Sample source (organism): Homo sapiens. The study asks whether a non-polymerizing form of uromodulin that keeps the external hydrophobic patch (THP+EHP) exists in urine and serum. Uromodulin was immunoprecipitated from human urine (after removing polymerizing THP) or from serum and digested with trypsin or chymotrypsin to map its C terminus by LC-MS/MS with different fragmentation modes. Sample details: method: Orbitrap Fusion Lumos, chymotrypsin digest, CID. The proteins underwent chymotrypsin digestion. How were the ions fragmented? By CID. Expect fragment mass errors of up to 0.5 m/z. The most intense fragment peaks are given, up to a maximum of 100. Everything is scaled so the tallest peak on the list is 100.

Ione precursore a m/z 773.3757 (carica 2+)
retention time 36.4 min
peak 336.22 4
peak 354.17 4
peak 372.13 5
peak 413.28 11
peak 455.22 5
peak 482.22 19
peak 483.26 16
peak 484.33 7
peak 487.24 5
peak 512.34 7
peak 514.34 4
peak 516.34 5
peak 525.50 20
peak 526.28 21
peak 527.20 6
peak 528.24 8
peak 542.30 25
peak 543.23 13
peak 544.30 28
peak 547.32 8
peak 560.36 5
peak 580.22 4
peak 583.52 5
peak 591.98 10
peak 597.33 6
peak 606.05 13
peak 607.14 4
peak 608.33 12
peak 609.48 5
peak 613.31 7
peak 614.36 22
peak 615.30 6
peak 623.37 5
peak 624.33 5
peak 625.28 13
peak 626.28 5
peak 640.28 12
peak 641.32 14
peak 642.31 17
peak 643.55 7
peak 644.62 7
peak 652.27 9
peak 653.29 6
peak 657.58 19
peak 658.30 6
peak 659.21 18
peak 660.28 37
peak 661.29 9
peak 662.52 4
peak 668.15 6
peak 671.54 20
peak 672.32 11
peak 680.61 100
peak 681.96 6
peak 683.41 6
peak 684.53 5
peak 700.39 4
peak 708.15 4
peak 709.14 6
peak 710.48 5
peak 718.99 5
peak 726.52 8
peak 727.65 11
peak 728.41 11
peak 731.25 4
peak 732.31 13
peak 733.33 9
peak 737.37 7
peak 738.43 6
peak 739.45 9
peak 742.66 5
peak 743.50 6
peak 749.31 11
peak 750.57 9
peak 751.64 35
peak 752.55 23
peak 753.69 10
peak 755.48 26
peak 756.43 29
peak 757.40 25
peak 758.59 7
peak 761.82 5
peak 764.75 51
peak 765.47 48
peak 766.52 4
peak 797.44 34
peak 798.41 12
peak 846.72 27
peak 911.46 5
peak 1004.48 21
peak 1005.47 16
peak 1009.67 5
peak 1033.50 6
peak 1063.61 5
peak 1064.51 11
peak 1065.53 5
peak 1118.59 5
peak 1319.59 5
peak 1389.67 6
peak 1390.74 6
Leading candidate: RATVNPSAPRC[+57.0215]MW (very strong, 99%)
Chemical formula: C65H104N22O18S2; Mass error: +1.8 ppm; Bond coverage: 9 of 12; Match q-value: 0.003; Source protein: Monocyte differentiation antigen CD14 (CD14, P08571); Position in protein: 262-274; Species: Homo sapiens; Measured neutral mass: 1544.737 Da
Explained peaks: [(764.75, "parent-H2O++"), (660.28, "y11++"), (797.44, "b8"), (542.30, "b5"), (1004.48, "y8"), (671.54, "b12++"), (1005.47, "y8 iso1"), (732.31, "y5-NH3"), (606.05, "b11++"), (798.41, "b8 iso1"), (749.31, "y5"), (652.27, "y4"), (726.52, "b7"), (1389.67, "y12"), (1390.74, "y12 iso1"), (1033.50, "b10-NH3"), (1118.59, "y9"), (731.25, "y5-H2O"), (514.34, "a5"), (336.22, "y2")]